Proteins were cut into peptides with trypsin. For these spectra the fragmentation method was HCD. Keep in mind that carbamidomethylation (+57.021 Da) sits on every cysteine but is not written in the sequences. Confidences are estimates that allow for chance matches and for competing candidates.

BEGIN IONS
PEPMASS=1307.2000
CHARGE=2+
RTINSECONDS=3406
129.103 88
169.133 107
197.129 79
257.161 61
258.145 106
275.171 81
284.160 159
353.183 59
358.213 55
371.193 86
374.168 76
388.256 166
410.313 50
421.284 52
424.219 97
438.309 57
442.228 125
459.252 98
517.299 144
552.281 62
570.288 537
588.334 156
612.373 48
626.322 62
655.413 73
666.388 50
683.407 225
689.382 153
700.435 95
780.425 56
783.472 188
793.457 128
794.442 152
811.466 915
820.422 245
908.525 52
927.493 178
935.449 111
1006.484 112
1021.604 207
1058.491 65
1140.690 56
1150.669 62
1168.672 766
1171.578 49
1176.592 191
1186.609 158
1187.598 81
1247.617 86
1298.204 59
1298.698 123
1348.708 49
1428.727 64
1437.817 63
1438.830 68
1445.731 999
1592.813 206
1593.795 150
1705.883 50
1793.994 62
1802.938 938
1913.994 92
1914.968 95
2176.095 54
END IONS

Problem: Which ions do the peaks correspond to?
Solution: 275.171 (y2 +QK), 388.256 (y3 +L), 517.299 (y4 +E), 588.334 (y5 +A), 689.382 (y6 +T), 820.422 (y7 +M), 935.449 (y8 +D), 1006.484 (y9 +A), 1176.592 (y11 +GL), 1247.617 (y12 +A), 1445.731 (y14 +PT), 1592.813 (y15 +F), 1705.883 (y16 +L), 1802.938 (y17 +P), 2176.095 (y21), 1186.609 (y23++ +PV), 438.309 (b4), 612.373 (b6 +SS), 683.407 (b7 +A), 811.466 (b8 +Q), 908.525 (b9 +P), 1021.604 (b10 +L), 1168.672 (b11 +F), 1437.817 (b14 +PTA), 1793.994 (b18), 129.103 (y1-H2O), 257.161 (y2-H2O), 258.145 (y2-NH3), 421.284 (b4-NH3), 666.388 (b7-NH3), 793.457 (b8-H2O), 794.442 (b8-NH3), 1150.669 (b11-H2O), 410.313 (a4), 655.413 (a7), 783.472 (a8), 1298.204 (precursor-H2O++), 1298.698 (precursor-NH3++), 169.133 (internal-PV-CO), 197.129 (internal-PV), 284.160 (internal-PVS), 353.183 (internal-ELQ-H2O), 358.213 (internal-PLF), 371.193 (internal-ELQ), 374.168 (internal-SSAQ), 442.228 (internal-AELQ), 570.288 (internal-PVSSAQ), 1438.830 (b14 isotope)

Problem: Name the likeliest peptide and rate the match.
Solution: KLPVSSAQPLFPTAGLADMTAELQK
Estimated confidence: 0.99
Next best: none close

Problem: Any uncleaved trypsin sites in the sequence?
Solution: After K1; 1 in total.

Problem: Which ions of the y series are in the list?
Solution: y2, y3, y4, y5, y6, y7, y8, y9, y11, y12, y14, y15, y16, y17, y21 and y23.